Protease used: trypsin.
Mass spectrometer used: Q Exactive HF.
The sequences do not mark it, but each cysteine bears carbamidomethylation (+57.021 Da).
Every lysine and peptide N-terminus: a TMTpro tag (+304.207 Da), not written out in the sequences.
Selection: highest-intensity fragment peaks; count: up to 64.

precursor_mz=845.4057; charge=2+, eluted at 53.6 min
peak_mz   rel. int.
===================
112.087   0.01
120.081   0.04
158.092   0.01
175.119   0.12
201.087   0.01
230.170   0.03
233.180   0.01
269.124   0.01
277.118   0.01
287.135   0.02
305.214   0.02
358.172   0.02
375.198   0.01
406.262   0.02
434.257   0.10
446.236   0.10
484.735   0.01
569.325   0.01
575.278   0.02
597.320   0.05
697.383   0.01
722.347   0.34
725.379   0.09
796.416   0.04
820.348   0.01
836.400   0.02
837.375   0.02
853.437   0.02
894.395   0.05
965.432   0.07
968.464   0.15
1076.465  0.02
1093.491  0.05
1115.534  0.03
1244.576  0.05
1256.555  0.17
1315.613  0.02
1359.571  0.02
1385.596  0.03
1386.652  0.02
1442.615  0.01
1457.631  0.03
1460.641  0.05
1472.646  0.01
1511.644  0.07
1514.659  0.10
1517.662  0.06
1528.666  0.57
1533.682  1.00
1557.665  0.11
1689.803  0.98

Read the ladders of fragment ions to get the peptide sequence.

The neutral mass is 1688.797 Da for the 2+ precursor at m/z 845.4057.

y ladder as read from the C-terminus, with water plus a proton (19.018) as the base:
y1 175.119: +156.101 = R
y3 375.198: +200.079 = a gap, perhaps A + E
y4 446.236: +71.038 = A
y5 575.278: +129.042 = E
y6 722.347: +147.069 = F
y7 837.375: +115.028 = D
y8 894.395: +57.020 = G
y9 965.432: +71.037 = A
y10 1093.491: +128.059 = Q
y11 1256.555: +163.064 = Y
From the last y ion up to MH+: 433.25 = E with the terminal +304.21

b ladder (N-terminus first), start = proton (1.007):
b1 434.257: +433.250 = E with the terminal +304.21
b2 597.320: +163.063 = Y
b3 725.379: +128.059 = Q
b4 796.416: +71.037 = A
b5 853.437: +57.021 = G
b6 968.464: +115.027 = D
b7 1115.534: +147.070 = F
b8 1244.576: +129.042 = E
b9 1315.613: +71.037 = A
b10 1386.652: +71.039 = A
Last b ion to whole peptide (MH+, less water): 285.14 = a gap, perhaps E + R, or V + W

Across the two ladders, b 1386.652 to the complement of y 175.119: 129.04 = E

Peptide: EYQAGDFEAAER | calculated mass: 1688.797 Da.

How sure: 99%
Marked peaks: y1 175.119, y3 375.198, y4 446.236, y5 575.278, y6 722.347, y7 837.375, y8 894.395, y9 965.432, y10 1093.491, y11 1256.555, b1 434.257, b2 597.320, b3 725.379, b4 796.416, b5 853.437, b6 968.464, b7 1115.534, b8 1244.576, b9 1315.613, b10 1386.652, y1-17 158.092, y2-17 287.135, y3-17 358.172, y7-17 820.348, y10-17 1076.465, a1 406.262, a2 569.325, a3 697.383, prec-18^2+ 836.400, prec 1689.803, R-17 immonium 112.087, F immonium 120.081, intact tag 305.214